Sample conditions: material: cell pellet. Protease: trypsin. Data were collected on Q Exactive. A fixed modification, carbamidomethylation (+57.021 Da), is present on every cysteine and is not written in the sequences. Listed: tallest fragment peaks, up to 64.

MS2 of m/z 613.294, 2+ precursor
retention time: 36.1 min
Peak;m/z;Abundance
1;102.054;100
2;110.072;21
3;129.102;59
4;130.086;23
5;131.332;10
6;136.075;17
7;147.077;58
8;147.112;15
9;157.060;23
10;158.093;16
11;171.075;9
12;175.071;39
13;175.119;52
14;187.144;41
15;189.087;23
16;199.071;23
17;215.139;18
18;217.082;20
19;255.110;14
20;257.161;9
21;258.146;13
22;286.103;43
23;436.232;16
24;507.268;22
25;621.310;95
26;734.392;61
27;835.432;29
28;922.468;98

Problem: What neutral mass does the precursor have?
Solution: 1224.573 Da, the result of (m/z minus 1.00728) times 2.

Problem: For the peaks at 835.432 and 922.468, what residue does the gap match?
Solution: With a residue mass of 87.032, serine (S) matches the gap of 87.036.

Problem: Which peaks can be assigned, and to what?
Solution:
  175.119 y1 +R
  436.232 y3 +FN
  507.268 y4 +A
  621.310 y5 +N
  734.392 y6 +L
  835.432 y7 +T
  922.468 y8 +S
  175.071 b2 +SS
  158.093 y1-NH3
  157.060 b2-H2O
  286.103 b3-H2O
  147.077 a2
  171.075 internal ST-H2O
  187.144 internal TL-CO
  189.087 internal ST
  199.071 internal SE-H2O
  215.139 internal TL
  217.082 internal SE
  102.054 immonium E

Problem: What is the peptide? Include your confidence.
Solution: SSESTLNAFNR
Probability: 99%

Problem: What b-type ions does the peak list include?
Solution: b2.